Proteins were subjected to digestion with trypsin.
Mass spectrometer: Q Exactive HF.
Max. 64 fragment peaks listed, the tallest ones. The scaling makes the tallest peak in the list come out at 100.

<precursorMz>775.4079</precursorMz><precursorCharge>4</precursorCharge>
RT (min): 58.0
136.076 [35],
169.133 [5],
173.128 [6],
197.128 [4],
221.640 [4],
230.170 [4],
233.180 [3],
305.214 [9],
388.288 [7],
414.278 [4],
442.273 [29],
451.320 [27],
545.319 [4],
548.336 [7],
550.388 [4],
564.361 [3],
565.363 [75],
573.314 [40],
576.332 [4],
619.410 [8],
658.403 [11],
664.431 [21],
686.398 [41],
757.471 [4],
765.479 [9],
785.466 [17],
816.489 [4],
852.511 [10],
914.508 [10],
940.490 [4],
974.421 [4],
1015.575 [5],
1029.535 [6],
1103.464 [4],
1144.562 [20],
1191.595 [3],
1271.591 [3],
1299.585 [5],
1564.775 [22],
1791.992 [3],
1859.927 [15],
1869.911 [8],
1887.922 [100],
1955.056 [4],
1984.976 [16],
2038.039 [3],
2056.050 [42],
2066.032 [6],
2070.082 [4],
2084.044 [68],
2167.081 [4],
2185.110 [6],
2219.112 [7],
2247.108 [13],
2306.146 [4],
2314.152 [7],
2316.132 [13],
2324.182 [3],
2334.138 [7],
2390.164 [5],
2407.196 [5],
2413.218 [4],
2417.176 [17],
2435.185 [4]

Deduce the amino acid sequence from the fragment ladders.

Precursor m/z 775.4079 at 4+ works out to 3097.602 Da neutral mass.

We read the y series from the C-terminus, starting from water plus a proton (19.018):
y1 451.320: +432.302 = K(+304.21)
y2 565.363: +114.043 = N
y3 664.431: +99.068 = V
y4 765.479: +101.048 = T
y5 852.511: +87.032 = S
y6 1015.575: +163.064 = Y
y 1791.992: +776.417 = residues not identified by this step
y 1955.056: +163.064 = Y
y 2070.082: +115.026 = D
y 2185.110: +115.028 = D
y 2314.152: +129.042 = E
y 2413.218: +99.066 = V
Difference between MH+ and the last y ion: 685.39 = residues not identified by this step

b ions, from the N-terminus, starting at a proton (1.007):
b1 442.273: +441.266 = H with the terminal +304.21
b2 573.314: +131.041 = M
b3 686.398: +113.084 = L/I
b4 785.466: +99.068 = V
b5 914.508: +129.042 = E
b6 1029.535: +115.027 = D
b7 1144.562: +115.027 = D
b 1564.775: +420.213 = residues not identified by this step
b 1887.922: +323.147 = a gap, perhaps H + W
b 1984.976: +97.054 = P
b 2084.044: +99.068 = V
b 2247.108: +163.064 = Y
b 2334.138: +87.030 = S
b 2435.185: +101.047 = T
The gap from the last b ion to the whole peptide (MH+, less water) is 645.41, which corresponds to residues not identified by this step

From b 1564.775, y 1791.992 and the neutral mass: 257.15 = a gap, perhaps R + T

These singly charged ions give only part of the sequence: (tmtpro)-HMLVEDDY[257.15][323.147]PVYSTVNK(tmtpro). Mass does not tell L from I, so L stands for either.

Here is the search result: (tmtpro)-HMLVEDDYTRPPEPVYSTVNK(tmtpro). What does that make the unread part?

TR weighs 257.149, for the gap of 257.15.
PPE weighs 323.148, for the gap of 323.147.
The whole peptide comes to 3097.604 Da, against 3097.602 measured.

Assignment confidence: 0.99
Matched peaks: 451.320 (y1 +K(tmtpro)); 565.363 (y2 +N); 664.431 (y3 +V); 765.479 (y4 +T); 852.511 (y5 +S); 1015.575 (y6 +Y); 1791.992 (y13); 1955.056 (y14 +Y); 2070.082 (y15 +D); 2185.110 (y16 +D); 2314.152 (y17 +E); 2413.218 (y18 +V); 442.273 (b1 +(tmtpro)-H); 221.640 (b1^2); 573.314 (b2 +M); 686.398 (b3 +L); 785.466 (b4 +V); 914.508 (b5 +E); 1029.535 (b6 +D); 1144.562 (b7 +D); 1564.775 (b10 +YTR); 1887.922 (b13 +PPE); 1984.976 (b14 +P); 2084.044 (b15 +V); 2247.108 (b16 +Y); 2334.138 (b17 +S); 2435.185 (b18 +T); 548.336 (y2-17); 2167.081 (y16-18); 1869.911 (b13-18); 2066.032 (b15-18); 2316.132 (b17-18); 2417.176 (b18-18); 414.278 (a1); 545.319 (a2); 658.403 (a3); 757.471 (a4); 1859.927 (a13); 2056.050 (a15); 2219.112 (a16); 2306.146 (a17); 2407.196 (a18); 169.133 (internal PV-28); 197.128 (internal PV); 136.076 (immonium Y); 305.214 (cleaved tag)